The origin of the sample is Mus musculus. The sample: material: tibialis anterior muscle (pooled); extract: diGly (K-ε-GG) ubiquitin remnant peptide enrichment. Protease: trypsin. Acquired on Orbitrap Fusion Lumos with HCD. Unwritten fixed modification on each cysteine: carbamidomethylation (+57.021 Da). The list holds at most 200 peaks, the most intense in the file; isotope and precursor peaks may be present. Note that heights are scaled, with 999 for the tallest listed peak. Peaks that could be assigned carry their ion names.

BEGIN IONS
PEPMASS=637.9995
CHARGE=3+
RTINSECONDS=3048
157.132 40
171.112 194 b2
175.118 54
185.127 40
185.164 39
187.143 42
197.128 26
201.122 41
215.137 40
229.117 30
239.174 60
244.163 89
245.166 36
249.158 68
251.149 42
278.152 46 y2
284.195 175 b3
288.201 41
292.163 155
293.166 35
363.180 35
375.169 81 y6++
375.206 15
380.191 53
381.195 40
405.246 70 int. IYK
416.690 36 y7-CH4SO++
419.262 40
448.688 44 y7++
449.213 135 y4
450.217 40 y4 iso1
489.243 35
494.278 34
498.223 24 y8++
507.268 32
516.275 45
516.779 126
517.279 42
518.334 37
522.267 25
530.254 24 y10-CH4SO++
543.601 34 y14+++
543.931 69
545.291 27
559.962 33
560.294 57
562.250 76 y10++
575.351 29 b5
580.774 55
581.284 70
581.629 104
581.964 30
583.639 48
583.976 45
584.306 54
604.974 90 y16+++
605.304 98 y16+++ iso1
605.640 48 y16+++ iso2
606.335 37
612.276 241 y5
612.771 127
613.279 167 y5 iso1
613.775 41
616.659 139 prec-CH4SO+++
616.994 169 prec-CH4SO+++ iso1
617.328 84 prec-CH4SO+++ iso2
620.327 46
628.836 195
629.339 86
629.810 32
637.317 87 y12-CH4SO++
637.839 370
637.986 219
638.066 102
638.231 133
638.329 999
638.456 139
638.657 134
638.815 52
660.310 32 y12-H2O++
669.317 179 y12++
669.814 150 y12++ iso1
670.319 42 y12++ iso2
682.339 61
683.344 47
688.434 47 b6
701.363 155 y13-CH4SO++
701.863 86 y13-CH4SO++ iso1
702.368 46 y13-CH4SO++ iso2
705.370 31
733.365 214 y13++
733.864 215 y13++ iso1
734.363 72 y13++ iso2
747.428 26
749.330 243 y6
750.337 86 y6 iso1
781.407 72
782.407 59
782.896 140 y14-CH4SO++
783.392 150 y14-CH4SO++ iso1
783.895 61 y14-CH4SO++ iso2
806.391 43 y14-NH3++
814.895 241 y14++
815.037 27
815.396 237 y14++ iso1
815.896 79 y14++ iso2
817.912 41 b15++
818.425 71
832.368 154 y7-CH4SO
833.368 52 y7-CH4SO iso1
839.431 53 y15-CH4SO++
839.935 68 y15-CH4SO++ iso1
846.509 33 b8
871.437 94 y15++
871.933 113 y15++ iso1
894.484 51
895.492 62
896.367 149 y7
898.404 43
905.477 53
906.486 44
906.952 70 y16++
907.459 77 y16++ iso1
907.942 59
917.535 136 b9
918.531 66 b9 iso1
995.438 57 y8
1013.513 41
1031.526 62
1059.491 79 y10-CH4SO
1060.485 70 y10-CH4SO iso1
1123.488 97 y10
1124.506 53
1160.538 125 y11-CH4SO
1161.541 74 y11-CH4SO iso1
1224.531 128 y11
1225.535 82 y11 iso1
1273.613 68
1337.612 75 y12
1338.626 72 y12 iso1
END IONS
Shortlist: {"VAIYKLTGAVM[Oxidation]HYGNMK": "99%"}
Molecular formula: C86H138N22O23S2
Precursor mass error: +1.0 ppm
Cleavages seen: 14 of 16
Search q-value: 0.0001
From protein: Myosin-4 (Myh4, Q5SX39)